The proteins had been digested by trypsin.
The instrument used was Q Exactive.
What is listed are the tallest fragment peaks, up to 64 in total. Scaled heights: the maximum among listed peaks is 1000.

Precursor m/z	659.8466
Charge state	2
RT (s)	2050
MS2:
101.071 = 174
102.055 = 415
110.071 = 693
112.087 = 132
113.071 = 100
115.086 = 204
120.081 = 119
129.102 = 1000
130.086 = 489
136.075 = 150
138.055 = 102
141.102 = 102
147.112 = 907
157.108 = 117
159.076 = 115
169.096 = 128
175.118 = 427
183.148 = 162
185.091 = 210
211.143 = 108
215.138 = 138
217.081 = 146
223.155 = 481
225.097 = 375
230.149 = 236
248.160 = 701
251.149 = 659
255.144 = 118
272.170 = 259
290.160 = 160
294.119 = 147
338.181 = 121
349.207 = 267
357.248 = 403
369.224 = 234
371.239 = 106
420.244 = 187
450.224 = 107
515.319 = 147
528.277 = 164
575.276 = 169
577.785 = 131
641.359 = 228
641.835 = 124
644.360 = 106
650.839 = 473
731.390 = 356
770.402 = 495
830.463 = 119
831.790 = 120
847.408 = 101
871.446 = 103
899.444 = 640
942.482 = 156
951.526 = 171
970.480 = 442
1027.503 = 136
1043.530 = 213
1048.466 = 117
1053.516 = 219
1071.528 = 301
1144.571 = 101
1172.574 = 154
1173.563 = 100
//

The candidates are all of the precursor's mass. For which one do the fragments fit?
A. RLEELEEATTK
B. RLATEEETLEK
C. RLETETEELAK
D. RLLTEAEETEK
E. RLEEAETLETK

A.

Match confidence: very high
Fragment ions:
m/z 147.112: y1
m/z 248.160: y2
m/z 349.207: y3
m/z 420.244: y4
m/z 528.277: b4
m/z 641.359: b5
m/z 770.402: b6
m/z 899.444: b7
m/z 450.224: b7++
m/z 970.480: b8
m/z 1071.528: b9
m/z 1172.574: b10
m/z 129.102: y1-H2O
m/z 130.086: y1-NH3
m/z 230.149: y2-H2O
m/z 1144.571: y10-H2O
m/z 1053.516: b9-H2O
m/z 577.785: b10-H2O++
m/z 371.239: a3
m/z 871.446: a7
m/z 942.482: a8
m/z 1043.530: a9
m/z 650.839: prec-H2O++
m/z 102.055: imm. E
m/z 112.087: imm. R-NH3